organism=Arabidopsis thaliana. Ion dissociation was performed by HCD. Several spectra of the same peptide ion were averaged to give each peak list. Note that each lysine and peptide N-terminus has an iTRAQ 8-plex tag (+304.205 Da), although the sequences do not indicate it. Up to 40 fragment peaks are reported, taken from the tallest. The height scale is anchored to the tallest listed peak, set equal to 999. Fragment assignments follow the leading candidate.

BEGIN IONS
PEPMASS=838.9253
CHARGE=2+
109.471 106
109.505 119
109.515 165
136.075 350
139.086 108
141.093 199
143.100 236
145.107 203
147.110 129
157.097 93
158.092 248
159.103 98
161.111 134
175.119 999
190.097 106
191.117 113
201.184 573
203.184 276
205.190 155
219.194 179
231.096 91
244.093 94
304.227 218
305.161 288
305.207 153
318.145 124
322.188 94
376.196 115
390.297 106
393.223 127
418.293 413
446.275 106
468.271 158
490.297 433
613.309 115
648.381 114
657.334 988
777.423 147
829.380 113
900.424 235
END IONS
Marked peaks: y1+ +R (175.119), y2+ +F (322.188), y3+ +A (393.223), y5+ +YT (657.334), y7+ +GD (829.380), y8+ +A (900.424), b1+ +L (418.293), b3+ +TE (648.381), b4+ +E (777.423), y1-NH3+ (158.092), y2-NH3+ (305.161), y3-NH3+ (376.196), a1+ (390.297), internal-TE (231.096), internal-AGD (244.093), immonium Y (136.075), whole tag (305.207)
Match: LTEEAGDYTAFR 99%
Explained intensity: 53% | Backbone bonds with an ion: 8 of 11 | Protein: DEAD-box ATP-dependent RNA helicase 3, chloroplastic (RH3, Q8L7S8) | Location: 164-175 | Species: Arabidopsis thaliana | Residues whose order the peaks leave open: T2-E3, G6-D7, Y8-T9